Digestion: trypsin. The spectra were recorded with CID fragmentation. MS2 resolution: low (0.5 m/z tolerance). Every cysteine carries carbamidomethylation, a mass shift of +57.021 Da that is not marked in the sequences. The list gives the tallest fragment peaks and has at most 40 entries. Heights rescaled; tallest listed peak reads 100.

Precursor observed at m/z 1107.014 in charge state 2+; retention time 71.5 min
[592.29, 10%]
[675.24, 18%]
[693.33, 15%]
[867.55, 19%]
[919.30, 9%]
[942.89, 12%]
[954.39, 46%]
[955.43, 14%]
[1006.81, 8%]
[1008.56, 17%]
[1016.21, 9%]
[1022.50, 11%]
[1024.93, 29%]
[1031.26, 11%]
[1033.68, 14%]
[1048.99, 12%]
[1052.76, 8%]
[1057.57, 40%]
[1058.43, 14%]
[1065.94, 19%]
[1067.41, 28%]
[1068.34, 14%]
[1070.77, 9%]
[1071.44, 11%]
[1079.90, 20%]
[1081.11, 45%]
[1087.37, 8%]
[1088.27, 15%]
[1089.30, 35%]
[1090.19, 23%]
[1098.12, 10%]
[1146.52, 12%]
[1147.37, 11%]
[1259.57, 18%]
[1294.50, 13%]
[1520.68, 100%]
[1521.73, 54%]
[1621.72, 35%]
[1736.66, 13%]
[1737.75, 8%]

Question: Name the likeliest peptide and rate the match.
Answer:
1. ISEFDTPENLLSNEDGAFSK (0.99)

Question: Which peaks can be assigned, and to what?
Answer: y8 at 867.55 | y9 at 954.39 | y10 at 1067.41 | y12 at 1294.50 | y14 at 1520.68 | y15 at 1621.72 | y16 at 1736.66 | y17++ at 942.89 | y18++ at 1006.81 | b5 at 592.29 | b6 at 693.33 | b8 at 919.30 | b10 at 1146.52 | b11 at 1259.57 | b6-H2O at 675.24 | b9-NH3 at 1016.21 | parent-H2O++ at 1098.12 | y9 M+1 at 955.43 | y10 M+1 at 1068.34 | b10 M+1 at 1147.37 | y14 M+1 at 1521.73 | y16 M+1 at 1737.75

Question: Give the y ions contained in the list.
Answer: y8, y9, y10, y12, y14, y15, y16, y17 and y18.